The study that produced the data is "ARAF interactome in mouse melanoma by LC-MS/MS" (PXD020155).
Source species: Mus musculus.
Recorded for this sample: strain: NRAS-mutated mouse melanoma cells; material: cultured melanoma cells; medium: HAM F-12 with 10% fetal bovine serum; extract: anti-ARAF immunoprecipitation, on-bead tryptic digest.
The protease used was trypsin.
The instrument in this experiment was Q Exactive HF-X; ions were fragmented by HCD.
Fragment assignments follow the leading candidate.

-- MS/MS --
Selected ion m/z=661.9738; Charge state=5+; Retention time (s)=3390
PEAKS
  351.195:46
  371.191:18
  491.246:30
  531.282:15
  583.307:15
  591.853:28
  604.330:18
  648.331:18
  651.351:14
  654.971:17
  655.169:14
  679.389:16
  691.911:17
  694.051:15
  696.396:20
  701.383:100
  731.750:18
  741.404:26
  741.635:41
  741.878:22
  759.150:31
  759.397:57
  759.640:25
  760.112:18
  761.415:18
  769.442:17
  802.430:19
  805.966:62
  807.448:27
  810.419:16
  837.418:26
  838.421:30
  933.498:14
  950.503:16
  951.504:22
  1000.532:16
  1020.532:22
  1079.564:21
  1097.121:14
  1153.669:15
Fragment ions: 351.195 y6++, 491.246 y4, 583.307 int. PKDEI, 591.853 b11++, 604.330 y5, 691.911 b13++, 694.051 b19+++, 696.396 int. PKDEIL, 701.383 y6, 731.750 b20+++, 769.442 b21+++, 802.430 y7, 805.966 b15++, 1000.532 y9, 1097.121 b20++, 1153.669 b21++
Call: IGPKKPLPDHVSIVEPKDEILPTTPISEQK
Est. probability: 90%
Also possible: none close
Modifications: none; Error: +1.3 ppm; Explained intensity: 45%; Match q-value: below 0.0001; Residues whose order the peaks leave open: I1-V11, S12-I13, V14-E15, P16-E19, P22-T23, S27-K30